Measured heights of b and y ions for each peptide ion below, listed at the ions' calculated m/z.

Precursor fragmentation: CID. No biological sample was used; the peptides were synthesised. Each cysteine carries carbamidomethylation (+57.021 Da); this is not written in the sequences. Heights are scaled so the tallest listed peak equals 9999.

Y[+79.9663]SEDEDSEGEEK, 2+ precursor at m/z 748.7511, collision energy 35
BEGIN PEAKS
276.155   1500 (y(2))
331.069   4799 (b(2))
405.198   400 (y(3))
460.112   900 (b(3))
461.685   200 (y(8)²⁺)
462.219   5600 (y(4))
575.138   2099 (b(4))
583.720   400 (y(10)²⁺)
591.262   2199 (y(5))
627.236   900 (y(11)²⁺)
678.294   5497 (y(6))
704.181   3501 (b(5))
793.321   8598 (y(7))
819.208   2500 (b(6))
906.240   900 (b(7))
922.364   5000 (y(8))
1035.283   2400 (b(8))
1037.391   9999 (y(9))
1092.304   600 (b(9))
1166.433   4199 (y(10))
1221.347   2199 (b(10))
1253.465   500 (y(11))
1350.389   1600 (b(11))
END PEAKS

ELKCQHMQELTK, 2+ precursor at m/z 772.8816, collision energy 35
BEGIN PEAKS
243.134   100 (b(2))
248.160   1300 (y(2))
361.245   1999 (y(3))
371.229   400 (b(3))
398.692   100 (b(6)²⁺)
464.212   300 (b(7)²⁺)
490.287   1800 (y(4))
528.242   500 (b(8)²⁺)
531.260   1000 (b(4))
587.771   1700 (y(9)²⁺)
592.763   400 (b(9)²⁺)
618.346   3200 (y(5))
649.305   900 (b(10)²⁺)
651.818   9999 (y(10)²⁺)
659.318   800 (b(5))
699.829   3999 (b(11)²⁺)
708.360   9398 (y(11)²⁺)
749.386   4099 (y(6))
796.377   1500 (b(6))
886.445   5000 (y(7))
927.418   2099 (b(7))
1014.504   2600 (y(8))
1055.476   1500 (b(8))
1174.534   6498 (y(9))
1184.519   1600 (b(9))
1297.603   1999 (b(10))
1302.629   400 (y(10))
1398.650   600 (b(11))
END PEAKS

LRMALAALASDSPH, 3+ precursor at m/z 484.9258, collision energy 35
BEGIN PEAKS
156.077   600 (y(1))
253.130   300 (y(2))
270.192   100 (b(2))
307.132   500 (y(6)²⁺)
328.699   200 (b(6)²⁺)
340.162   500 (y(3))
363.674   400 (y(7)²⁺)
364.218   1700 (b(7)²⁺)
399.193   400 (y(8)²⁺)
401.233   100 (b(3))
420.760   4799 (b(8)²⁺)
434.712   300 (y(9)²⁺)
455.188   1999 (y(4))
456.278   9999 (b(9)²⁺)
472.270   200 (b(4))
491.254   200 (y(10)²⁺)
499.794   1500 (b(10)²⁺)
526.772   100 (y(11)²⁺)
542.221   4299 (y(5))
557.308   800 (b(11)²⁺)
585.354   300 (b(5))
600.824   600 (b(12)²⁺)
613.258   3200 (y(6))
649.350   700 (b(13)²⁺)
656.391   600 (b(6))
670.343   400 (y(13)²⁺)
726.342   300 (y(7))
727.428   2199 (b(7))
840.512   600 (b(8))
END PEAKS

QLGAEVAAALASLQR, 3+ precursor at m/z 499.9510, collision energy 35
BEGIN PEAKS
175.119   2308 (y(1))
242.150   462 (b(2))
252.150   308 (y(4)²⁺)
287.669   616 (y(5)²⁺)
299.171   154 (b(3))
303.178   5078 (y(2))
344.211   1385 (y(6)²⁺)
370.208   2000 (b(4))
379.730   923 (y(7)²⁺)
415.248   3538 (y(8)²⁺)
416.262   4154 (y(3))
450.767   769 (y(9)²⁺)
503.294   462 (y(4))
564.822   1077 (y(11)²⁺)
574.331   9999 (y(5))
598.320   2616 (b(6))
600.341   616 (y(12)²⁺)
628.852   769 (y(13)²⁺)
669.357   1077 (b(7))
685.394   308 (y(14)²⁺)
687.415   2308 (y(6))
740.394   1538 (b(8))
758.452   769 (y(7))
811.431   5386 (b(9))
829.489   616 (y(8))
924.515   769 (b(10))
END PEAKS

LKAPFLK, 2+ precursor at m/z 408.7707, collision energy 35
BEGIN PEAKS
147.113   200 (y(1))
242.186   1899 (b(2))
260.197   100 (y(2))
313.223   500 (b(3))
352.229   1999 (y(6)²⁺)
504.318   1800 (y(4))
557.345   700 (b(5))
575.355   9999 (y(5))
670.429   400 (b(6))
703.450   700 (y(6))
END PEAKS

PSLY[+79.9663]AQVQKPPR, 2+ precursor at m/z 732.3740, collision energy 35
BEGIN PEAKS
272.172   400 (y(2))
298.176   300 (b(3))
362.727   100 (y(6)²⁺)
369.224   9999 (y(3))
426.756   200 (y(7)²⁺)
462.275   300 (y(8)²⁺)
497.319   5200 (y(4))
541.206   2900 (b(4))
583.790   1400 (y(9)²⁺)
596.792   100 (b(10)²⁺)
612.243   1600 (b(5))
625.378   4899 (y(5))
640.332   3601 (y(10)²⁺)
683.848   9501 (y(11)²⁺)
724.446   3999 (y(6))
740.302   1300 (b(6))
839.370   3798 (b(7))
852.505   2199 (y(7))
923.542   3601 (y(8))
967.428   3701 (b(8))
1095.523   6401 (b(9))
1166.572   1500 (y(9))
1192.576   200 (b(10))
1279.656   400 (y(10))
1289.629   100 (b(11))
1366.688   200 (y(11))
END PEAKS

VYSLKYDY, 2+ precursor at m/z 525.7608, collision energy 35
BEGIN PEAKS
182.081   444 (y(1))
263.139   3222 (b(2))
297.108   111 (y(2))
350.171   444 (b(3))
435.224   222 (b(7)²⁺)
460.171   222 (y(3))
463.255   111 (b(4))
476.227   111 (y(7)²⁺)
588.266   666 (y(4))
591.350   111 (b(5))
701.350   778 (y(5))
754.413   222 (b(6))
788.383   9999 (y(6))
869.440   1111 (b(7))
951.446   444 (y(7))
END PEAKS

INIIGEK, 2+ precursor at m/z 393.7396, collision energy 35
BEGIN PEAKS
147.113   200 (y(1))
228.134   5297 (b(2))
280.176   200 (y(5)²⁺)
333.177   3701 (y(3))
341.218   2400 (b(3))
446.261   4399 (y(4))
454.302   700 (b(4))
559.345   9999 (y(5))
640.366   200 (b(6))
673.388   4199 (y(6))
END PEAKS

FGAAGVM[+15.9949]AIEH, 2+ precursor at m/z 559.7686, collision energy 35
BEGIN PEAKS
205.097   1999 (b(2))
276.134   3200 (b(3))
285.119   600 (y(2))
308.642   100 (y(5)²⁺)
347.171   1700 (b(4))
358.176   200 (y(6)²⁺)
386.687   500 (y(7)²⁺)
398.203   700 (y(3))
404.193   700 (b(5))
422.205   1300 (y(8)²⁺)
457.724   2800 (y(9)²⁺)
469.241   1500 (y(4))
486.234   1200 (y(10)²⁺)
503.261   1999 (b(6))
616.276   4599 (y(5))
650.297   500 (b(7))
715.344   2199 (y(6))
721.334   400 (b(8))
772.366   9999 (y(7))
834.418   600 (b(9))
843.403   4399 (y(8))
914.440   900 (y(9))
963.460   600 (b(10))
971.461   700 (y(10))
END PEAKS